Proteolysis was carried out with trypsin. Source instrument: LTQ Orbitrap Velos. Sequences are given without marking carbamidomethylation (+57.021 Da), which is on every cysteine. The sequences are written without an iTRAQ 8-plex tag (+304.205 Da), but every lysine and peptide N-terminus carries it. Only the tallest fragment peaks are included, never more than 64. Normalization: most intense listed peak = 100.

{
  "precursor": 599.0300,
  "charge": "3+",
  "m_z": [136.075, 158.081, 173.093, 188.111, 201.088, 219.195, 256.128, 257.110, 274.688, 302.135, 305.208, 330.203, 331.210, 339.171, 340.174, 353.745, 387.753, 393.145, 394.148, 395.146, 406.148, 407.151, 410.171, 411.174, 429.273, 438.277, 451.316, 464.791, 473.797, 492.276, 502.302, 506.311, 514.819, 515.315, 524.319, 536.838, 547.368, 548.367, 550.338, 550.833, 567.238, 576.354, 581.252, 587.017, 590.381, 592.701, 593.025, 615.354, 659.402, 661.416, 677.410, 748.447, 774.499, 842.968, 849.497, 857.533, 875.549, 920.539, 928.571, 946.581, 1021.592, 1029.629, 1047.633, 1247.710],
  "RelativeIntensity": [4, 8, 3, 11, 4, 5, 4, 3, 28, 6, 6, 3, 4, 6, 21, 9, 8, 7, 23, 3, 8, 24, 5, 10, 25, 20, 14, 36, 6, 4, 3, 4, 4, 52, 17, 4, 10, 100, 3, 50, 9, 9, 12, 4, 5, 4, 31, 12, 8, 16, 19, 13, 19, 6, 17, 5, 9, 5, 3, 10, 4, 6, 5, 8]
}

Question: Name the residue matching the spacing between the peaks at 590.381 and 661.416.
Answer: Gap 71.035: alanine (A), residue mass 71.037.

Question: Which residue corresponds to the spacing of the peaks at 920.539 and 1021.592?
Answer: Observed 101.053, residue mass 101.048, matched to threonine (T).

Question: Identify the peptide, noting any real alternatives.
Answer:
1. TLAALTATAQ[Deamidated]PK	99%

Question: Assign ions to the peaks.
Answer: 451.316 -> y1+; 548.367 -> y2+; 274.688 -> y2++; 677.410 -> y3+; 748.447 -> y4+; 849.497 -> y5+; 920.539 -> y6+; 1021.592 -> y7+; 590.381 -> b3+; 661.416 -> b4+; 774.499 -> b5+; 875.549 -> b6+; 946.581 -> b7+; 1047.633 -> b8+; 1247.710 -> b10+; 659.402 -> y3-H2O+; 857.533 -> b6-H2O+; 928.571 -> b7-H2O+; 1029.629 -> b8-H2O+; 593.025 -> precursor-H2O+++; 302.135 -> int. TAQ[Deamidated]